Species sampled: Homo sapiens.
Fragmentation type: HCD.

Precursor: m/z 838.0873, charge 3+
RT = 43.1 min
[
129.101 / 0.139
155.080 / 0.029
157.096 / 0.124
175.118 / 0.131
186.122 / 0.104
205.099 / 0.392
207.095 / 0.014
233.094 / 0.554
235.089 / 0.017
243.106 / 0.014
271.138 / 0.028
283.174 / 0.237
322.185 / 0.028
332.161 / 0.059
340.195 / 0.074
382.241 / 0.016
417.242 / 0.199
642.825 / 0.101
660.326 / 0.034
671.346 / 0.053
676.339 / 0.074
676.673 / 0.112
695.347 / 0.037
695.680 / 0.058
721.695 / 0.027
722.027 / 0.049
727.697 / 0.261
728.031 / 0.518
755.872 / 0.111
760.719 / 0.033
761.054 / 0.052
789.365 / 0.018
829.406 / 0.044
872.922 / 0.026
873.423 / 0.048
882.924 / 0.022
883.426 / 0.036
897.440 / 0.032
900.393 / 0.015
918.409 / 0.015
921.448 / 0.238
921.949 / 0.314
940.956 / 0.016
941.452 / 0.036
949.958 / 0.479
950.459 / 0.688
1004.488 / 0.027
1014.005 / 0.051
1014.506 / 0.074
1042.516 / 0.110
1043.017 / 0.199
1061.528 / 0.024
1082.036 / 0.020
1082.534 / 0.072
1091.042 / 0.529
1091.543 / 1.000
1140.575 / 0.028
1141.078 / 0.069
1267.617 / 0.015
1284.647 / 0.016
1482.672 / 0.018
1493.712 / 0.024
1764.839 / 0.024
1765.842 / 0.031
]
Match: TMVPGKGPSFPEPLREEQDLER
Estimated probability: 99%
Mods: none
Elemental formula: C109H174N30O36S
Precursor mass error: -1.1 ppm
Intensity explained: 88%
Bonds covered: 15 of 21
Taxon: Homo sapiens
Measured neutral mass: 2511.240 Da
Assigned peaks: 155.080 int. PG, 175.118 y1, 186.122 int. GK, 205.099 a2, 233.094 b2, 283.174 int. PGK, 332.161 b3, 340.195 int. PGKG, 382.241 int. VPGK, 417.242 y3, 642.825 y10++, 660.326 y5, 671.346 b7, 727.697 y19+++, 728.031 y19+++ M+1, 755.872 y12++, 760.719 y20+++, 761.054 y20+++ M+1, 789.365 y6, 829.406 y13++, 872.922 y14++, 873.423 y14++ M+1, 900.393 y7-H2O, 918.409 y7, 921.448 y15++, 921.949 y15++ M+1, 940.956 y16-H2O++, 941.452 y16-NH3++, 949.958 y16++, 950.459 y16++ M+1, 1014.005 y17++, 1014.506 y17++ M+1, 1042.516 y18++, 1043.017 y18++ M+1, 1082.036 y19-H2O++, 1082.534 b11-NH3, 1091.042 y19++, 1091.543 y19++ M+1, 1140.575 y20++, 1141.078 y20++ M+1, 1267.617 y10-NH3, 1284.647 y10, 1493.712 y12-NH3